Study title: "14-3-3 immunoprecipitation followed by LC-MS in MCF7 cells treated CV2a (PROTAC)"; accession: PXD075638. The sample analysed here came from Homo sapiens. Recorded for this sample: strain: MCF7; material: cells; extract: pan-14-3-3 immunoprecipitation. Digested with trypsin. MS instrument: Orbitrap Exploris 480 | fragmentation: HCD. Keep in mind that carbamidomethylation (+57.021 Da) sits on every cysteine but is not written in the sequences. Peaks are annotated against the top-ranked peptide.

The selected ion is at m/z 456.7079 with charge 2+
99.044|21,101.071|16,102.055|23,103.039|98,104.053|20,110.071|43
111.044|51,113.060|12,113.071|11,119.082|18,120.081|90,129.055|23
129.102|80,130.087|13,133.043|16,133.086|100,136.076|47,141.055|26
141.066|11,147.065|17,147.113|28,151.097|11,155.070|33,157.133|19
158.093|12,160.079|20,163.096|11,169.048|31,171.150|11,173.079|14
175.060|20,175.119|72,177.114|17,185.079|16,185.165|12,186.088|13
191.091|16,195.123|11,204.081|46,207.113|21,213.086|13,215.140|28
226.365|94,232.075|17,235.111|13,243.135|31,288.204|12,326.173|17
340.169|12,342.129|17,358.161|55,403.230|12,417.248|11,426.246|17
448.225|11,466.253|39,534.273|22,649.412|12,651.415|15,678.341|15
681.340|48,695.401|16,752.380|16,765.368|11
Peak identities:
  120.081 Imm-F
  175.119 y1
  681.340 y5
  204.081 a2
  534.273 y4
  104.053 Imm-M
  232.075 b2
  133.043 a1
  752.380 y6
  403.230 y3
  158.093 y1-NH3
Suggested sequence: CAFMLDR, high, 99%
PTMs: only the fixed ones; Precursor neutral mass: 911.401 Da; Order taken from the database: L5-D6